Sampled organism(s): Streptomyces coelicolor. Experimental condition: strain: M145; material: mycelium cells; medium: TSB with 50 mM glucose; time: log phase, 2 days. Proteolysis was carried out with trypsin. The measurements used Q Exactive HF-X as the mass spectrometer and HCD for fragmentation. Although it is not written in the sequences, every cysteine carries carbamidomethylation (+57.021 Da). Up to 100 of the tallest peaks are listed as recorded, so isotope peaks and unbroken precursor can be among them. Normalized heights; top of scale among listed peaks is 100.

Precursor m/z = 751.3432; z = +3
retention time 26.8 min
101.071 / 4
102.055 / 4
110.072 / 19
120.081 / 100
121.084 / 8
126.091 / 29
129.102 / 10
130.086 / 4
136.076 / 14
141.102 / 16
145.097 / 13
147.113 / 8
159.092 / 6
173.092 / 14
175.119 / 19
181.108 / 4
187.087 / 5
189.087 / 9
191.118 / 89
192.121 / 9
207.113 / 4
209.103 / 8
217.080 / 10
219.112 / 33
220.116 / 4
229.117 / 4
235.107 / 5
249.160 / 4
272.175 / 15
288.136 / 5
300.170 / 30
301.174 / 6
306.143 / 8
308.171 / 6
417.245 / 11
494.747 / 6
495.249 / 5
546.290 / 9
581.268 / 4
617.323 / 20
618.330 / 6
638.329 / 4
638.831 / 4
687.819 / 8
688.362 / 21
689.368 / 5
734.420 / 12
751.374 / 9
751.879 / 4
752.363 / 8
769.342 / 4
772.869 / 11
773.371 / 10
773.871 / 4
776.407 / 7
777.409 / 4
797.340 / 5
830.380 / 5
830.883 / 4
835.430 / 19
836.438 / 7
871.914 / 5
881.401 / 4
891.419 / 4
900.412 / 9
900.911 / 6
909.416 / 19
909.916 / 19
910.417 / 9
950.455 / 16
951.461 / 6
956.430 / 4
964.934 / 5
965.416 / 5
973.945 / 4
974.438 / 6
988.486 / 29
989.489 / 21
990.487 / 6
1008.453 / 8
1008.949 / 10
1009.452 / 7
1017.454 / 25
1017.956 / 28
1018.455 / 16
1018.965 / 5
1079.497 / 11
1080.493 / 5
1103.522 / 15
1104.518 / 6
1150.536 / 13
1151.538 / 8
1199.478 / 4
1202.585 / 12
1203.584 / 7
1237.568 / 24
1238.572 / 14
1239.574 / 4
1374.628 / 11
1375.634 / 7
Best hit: AFSEGTDK[Acetyl]HSAEDFAAELER (confident)
Mods: acetylation on K8 | Chemical formula: C96H142N26O37 | Monoisotopic mass: 2251.0029 Da | Precursor error: +2.2 ppm | Matched intensity: 68% | Cleavages seen: 16 of 19 | Protein match: Protease (SCO5838, O50512) | Neutral mass: 2251.008 Da | Residues the ladder does not order: A1-F2, G5-T6, L18-E19
Fragment ions: 175.119 = y1, 417.245 = y3, 546.290 = y4, 617.323 = y5, 688.362 = y6, 835.430 = y7, 950.455 = y8, 1079.497 = y9, 1150.536 = y10, 1237.568 = y11, 1374.628 = y12, 687.819 = y12++, 772.869 = y13++, 830.380 = y14++, 909.416 = y16++, 973.945 = y17++, 1017.454 = y18++, 219.112 = b2, 306.143 = b3, 900.412 = y16-H2O++, 964.934 = y17-H2O++, 1008.453 = y18-H2O++, 288.136 = b3-H2O, 191.118 = a2, 189.087 = int. SE-CO, 207.113 = int. FS-CO, 217.080 = int. SE, 235.107 = int. FS, 308.171 = int. K[Acetyl]H, 102.055 = immonium E, 110.072 = immonium H, 120.081 = immonium F, 126.091 = immonium K(ac)-NH3, 121.084 = immonium F 13C, 192.121 = a2 13C, 220.116 = b2 13C, 618.330 = y5 13C, 689.368 = y6 13C, 773.371 = y13++ 13C, 773.871 = y13++ 13C2, 830.883 = y14++ 13C, 836.438 = y7 13C, 900.911 = y16-H2O++ 13C, 909.916 = y16++ 13C, 910.417 = y16++ 13C2, 951.461 = y8 13C, 1008.949 = y18-H2O++ 13C, 1009.452 = y18-H2O++ 13C2, 1017.956 = y18++ 13C, 1018.455 = y18++ 13C2, 1018.965 = y18++ 13C3, 1080.493 = y9 13C, 1151.538 = y10 13C, 1238.572 = y11 13C, 1239.574 = y11 13C2, 1375.634 = y12 13C